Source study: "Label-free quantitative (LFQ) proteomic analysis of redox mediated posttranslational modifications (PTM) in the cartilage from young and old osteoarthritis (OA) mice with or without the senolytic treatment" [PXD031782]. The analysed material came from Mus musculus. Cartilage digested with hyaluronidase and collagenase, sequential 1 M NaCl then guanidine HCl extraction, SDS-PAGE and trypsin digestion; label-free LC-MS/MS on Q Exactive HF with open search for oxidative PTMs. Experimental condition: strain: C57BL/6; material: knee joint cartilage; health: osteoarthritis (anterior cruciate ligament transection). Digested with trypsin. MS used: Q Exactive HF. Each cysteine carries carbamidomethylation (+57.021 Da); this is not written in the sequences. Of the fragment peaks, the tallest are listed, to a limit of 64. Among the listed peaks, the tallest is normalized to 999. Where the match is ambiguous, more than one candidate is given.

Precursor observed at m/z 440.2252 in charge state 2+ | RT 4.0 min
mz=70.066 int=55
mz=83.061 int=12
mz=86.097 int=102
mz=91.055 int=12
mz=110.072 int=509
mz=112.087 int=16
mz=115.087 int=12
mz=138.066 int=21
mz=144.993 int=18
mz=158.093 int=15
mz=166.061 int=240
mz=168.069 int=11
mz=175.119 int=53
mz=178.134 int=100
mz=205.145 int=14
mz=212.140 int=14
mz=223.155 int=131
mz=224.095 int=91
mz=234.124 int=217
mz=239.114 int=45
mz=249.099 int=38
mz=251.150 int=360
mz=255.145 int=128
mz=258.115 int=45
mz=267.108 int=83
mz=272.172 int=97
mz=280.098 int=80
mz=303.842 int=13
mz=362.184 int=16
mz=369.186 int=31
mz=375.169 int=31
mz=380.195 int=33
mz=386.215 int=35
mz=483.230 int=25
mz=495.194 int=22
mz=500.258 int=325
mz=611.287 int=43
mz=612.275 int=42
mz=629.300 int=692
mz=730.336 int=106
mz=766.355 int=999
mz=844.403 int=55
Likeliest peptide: LHENNPR
Confidence in the match: 0.99
PTMs: none; Formula: C36H58N14O12; Monoisotopic mass: 878.4359 Da; Precursor mass error: -0.0 ppm; Bonds covered: 6 of 6; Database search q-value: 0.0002; From protein: Protein S100-A9 (S100a9, P31725); Position in protein: 95-101; Taxon: Mus musculus; Precursor neutral mass: 878.436 Da; Order not fixed by the main ion series: none
Labelled peaks: y1 at 175.119, y2 at 272.172, y3 at 386.215, y4 at 500.258, y5 at 629.300, y6 at 766.355, b2 at 251.150, b3 at 380.195, y1-NH3 at 158.093, y2-NH3 at 255.145, y3-NH3 at 369.186, y4-NH3 at 483.230, y5-H2O at 611.287, y5-NH3 at 612.275, y6-NH3 2+ at 375.169, b3-H2O at 362.184, a2 at 223.155, internal-HE-CO at 239.114, internal-HE-H2O at 249.099, internal-HE at 267.108, internal-HENN at 495.194, P immonium at 70.066, L/I immonium at 86.097, H immonium at 110.072, R-NH3 immonium at 112.087